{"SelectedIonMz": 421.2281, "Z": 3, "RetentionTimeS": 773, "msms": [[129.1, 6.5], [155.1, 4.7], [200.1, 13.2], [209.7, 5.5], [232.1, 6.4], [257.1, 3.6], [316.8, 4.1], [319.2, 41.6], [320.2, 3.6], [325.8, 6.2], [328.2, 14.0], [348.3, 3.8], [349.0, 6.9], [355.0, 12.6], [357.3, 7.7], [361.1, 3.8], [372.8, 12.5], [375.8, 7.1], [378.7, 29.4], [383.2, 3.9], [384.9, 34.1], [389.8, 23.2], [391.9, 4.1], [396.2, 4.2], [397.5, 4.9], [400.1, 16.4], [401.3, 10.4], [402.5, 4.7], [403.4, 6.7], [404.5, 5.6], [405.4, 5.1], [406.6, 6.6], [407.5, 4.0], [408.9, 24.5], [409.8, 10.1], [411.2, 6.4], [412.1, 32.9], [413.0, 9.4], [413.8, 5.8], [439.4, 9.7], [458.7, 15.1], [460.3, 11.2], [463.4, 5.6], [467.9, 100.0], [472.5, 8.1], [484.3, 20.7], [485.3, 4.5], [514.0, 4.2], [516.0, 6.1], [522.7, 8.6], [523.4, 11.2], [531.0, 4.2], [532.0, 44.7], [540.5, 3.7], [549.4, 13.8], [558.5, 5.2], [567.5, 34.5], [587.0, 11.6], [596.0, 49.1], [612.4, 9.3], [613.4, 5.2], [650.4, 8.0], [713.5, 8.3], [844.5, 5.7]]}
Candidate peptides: {"AGAQGVKTMVSGR": "99%"}
Modified residues: none | Precursor error: +1.3 ppm | Intensity explained: 58% | Backbone bonds with an ion: 11 of 12 | Order taken from the database: G12-R13
Fragment annotation: 232.1 is y2 +GR | 319.2 is y3 +S | 549.4 is y5 +MV | 650.4 is y6 +T | 325.8 is y6 2+ | 389.8 is y7 2+ +K | 439.4 is y8 2+ +V | 467.9 is y9 2+ +G | 532.0 is y10 2+ +Q | 355.0 is y10 3+ | 567.5 is y11 2+ +A | 378.7 is y11 3+ | 596.0 is y12 2+ +G | 129.1 is b2 +AG | 200.1 is b3 +A | 328.2 is b4 +Q | 484.3 is b6 +GV | 612.4 is b7 +K | 713.5 is b8 +T | 844.5 is b9 +M | 472.5 is b10 2+ +V | 587.0 is y12-H2O 2+ | 485.3 is b6 isotope

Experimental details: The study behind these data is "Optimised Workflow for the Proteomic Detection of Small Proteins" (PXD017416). This one is from Bacillus subtilis subsp. subtilis str. 168. Sample conditions: strain: 168 trp+; material: cells (intracellular proteins); extract: Arg-C digest; method: LTQ Orbitrap Elite, CID. Fragmented using CID. Low-resolution MS/MS; allow 0.5 m/z on fragment masses.